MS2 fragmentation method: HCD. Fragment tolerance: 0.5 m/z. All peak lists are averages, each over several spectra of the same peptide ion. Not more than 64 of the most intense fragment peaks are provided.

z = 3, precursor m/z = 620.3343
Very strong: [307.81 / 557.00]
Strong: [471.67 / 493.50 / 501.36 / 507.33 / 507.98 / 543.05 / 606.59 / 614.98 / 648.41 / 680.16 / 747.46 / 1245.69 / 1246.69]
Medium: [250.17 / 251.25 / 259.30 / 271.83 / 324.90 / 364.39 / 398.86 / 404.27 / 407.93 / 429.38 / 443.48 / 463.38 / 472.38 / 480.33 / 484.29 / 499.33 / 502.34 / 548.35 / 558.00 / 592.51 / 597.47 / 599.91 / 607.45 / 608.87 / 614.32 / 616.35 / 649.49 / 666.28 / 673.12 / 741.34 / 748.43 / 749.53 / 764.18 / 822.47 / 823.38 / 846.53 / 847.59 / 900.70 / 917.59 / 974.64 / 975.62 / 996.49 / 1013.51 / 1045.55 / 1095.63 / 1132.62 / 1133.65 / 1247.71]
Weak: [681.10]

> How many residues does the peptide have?
18 residues long.

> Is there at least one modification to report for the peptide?
The answer is no.

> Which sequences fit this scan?
RRGEDISAGAVVFPAGTR [almost certain, 99%]

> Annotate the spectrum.
y4 = 404.27, y5 = 501.36, y5^2 = 251.25, y6 = 648.41, y6^2 = 324.90, y7 = 747.46, y8 = 846.53, y9 = 917.59, y10 = 974.64, y11 = 1045.55, y12 = 1132.62, y13 = 1245.69, b4 = 499.33, b4^2 = 250.17, b5 = 614.32, b5^2 = 307.81, b6^2 = 364.39, b7^2 = 407.93, b8^2 = 443.48, b9^2 = 471.67, b10 = 1013.51, b10^2 = 507.33, b11^2 = 557.00, b12^2 = 606.59, b13^2 = 680.16, b15^2 = 764.18, y5-17 = 484.29, b10-17 = 996.49, b11-17 = 1095.63, b12-18^2 = 597.47, y5 13C = 502.34, y6 13C = 649.49, y7 13C = 748.43, y8 13C = 847.59, y10 13C = 975.62, y13 13C = 1246.69

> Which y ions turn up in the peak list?
y4, y5, y6, y7, y8, y9, y10, y11, y12 and y13.

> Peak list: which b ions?
b4, b5, b6, b7, b8, b9, b10, b11, b12, b13 and b15.

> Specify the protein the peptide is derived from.
Molybdopterin molybdenumtransferase (moeA, P12281), residues 138 to 155.